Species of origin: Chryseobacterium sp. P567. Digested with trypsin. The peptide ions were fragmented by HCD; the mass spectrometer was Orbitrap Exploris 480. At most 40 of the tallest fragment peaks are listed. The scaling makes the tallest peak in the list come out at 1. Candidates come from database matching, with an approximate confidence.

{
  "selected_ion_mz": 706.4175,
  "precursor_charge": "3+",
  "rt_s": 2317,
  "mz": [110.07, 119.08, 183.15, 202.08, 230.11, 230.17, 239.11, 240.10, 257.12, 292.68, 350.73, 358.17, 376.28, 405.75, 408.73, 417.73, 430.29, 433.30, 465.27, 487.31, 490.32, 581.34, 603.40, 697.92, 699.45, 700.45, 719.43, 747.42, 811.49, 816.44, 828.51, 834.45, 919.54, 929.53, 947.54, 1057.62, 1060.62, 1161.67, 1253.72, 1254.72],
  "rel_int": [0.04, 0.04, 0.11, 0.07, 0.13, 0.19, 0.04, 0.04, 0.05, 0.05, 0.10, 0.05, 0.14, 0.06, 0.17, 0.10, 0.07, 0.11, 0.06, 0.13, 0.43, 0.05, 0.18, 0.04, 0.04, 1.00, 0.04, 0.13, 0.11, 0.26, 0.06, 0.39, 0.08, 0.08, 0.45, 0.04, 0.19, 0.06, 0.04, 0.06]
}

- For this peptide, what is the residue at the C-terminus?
  Lysine (K)

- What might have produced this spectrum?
  1. [TMT6plex]-SIGPYSLITQQPLGGK[TMT6plex] - 0.99

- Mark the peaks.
  376.28: y1; 433.30: y2; 490.32: y3; 603.40: y4; 700.45: y5; 350.73: y5 2+; 828.51: y6; 1057.62: y8; 430.29: b2; 487.31: b3; 747.42: b5; 834.45: b6; 947.54: b7; 1060.62: b8; 1161.67: b9; 811.49: y6-NH3; 816.44: b6-H2O; 929.53: b7-H2O; 719.43: a5; 919.54: a7; 230.11: internal-TQ; 257.12: internal-QQ; 358.17: internal-TQQ; 230.17: tag ion

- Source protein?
  DNA-directed RNA polymerase subunit beta (rpoB, A0A1Z3W4T4, Chryseobacterium indologenes), residues 1179 to 1194; the same sequence is also encoded elsewhere (other genes: 1).